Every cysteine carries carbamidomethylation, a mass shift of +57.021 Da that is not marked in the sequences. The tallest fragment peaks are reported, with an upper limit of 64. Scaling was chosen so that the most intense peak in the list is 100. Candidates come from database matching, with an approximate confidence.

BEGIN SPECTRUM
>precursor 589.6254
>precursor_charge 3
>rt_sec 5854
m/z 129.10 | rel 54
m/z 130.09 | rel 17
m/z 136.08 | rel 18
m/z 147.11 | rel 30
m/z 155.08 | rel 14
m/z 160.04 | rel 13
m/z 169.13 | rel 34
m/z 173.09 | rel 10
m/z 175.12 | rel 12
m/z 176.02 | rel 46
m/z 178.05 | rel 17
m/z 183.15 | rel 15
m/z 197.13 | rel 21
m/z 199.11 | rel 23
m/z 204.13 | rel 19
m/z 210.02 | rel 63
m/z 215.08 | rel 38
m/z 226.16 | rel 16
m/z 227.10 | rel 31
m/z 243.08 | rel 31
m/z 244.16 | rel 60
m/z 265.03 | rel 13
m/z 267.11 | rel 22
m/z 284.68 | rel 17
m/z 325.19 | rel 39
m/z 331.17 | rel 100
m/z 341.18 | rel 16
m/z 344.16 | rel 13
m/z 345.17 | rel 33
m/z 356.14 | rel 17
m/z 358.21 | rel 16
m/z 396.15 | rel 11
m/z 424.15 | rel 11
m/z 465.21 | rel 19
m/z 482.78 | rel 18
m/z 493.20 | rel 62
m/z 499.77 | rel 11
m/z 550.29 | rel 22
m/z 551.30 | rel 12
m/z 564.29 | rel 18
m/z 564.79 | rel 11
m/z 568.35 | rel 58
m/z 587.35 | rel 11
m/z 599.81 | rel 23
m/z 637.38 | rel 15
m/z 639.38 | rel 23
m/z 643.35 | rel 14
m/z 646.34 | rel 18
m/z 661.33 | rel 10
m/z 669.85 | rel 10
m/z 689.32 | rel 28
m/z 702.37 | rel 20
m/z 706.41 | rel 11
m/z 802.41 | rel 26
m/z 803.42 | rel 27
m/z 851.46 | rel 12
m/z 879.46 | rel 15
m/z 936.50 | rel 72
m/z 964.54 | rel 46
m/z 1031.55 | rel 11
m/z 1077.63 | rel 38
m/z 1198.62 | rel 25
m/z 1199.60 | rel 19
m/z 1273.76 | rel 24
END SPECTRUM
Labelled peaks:
147.11  y1
204.13  y2
244.16  y5++
1031.55  y10
646.34  y12++
129.10  y1-H2O
130.09  y1-NH3
173.09  a2
Interpretation: EAFQLM[+15.9949]DADKDGIIGK
Est. probability: 90%
Monoisotopic mass: 1765.8557 Da
Backbone bonds with an ion: 5 of 15
Protein: Myosin regulatory light chain 2 (Mlc2, P18432)
Protein's organism: Drosophila melanogaster

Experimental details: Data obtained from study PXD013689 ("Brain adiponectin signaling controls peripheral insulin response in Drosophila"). Taxonomy: Drosophila melanogaster. The sample: material: whole larvae lysate; extract: anti-Myc immunoprecipitation. Proteins were digested with trypsin. The mass spectrometer was Q Exactive.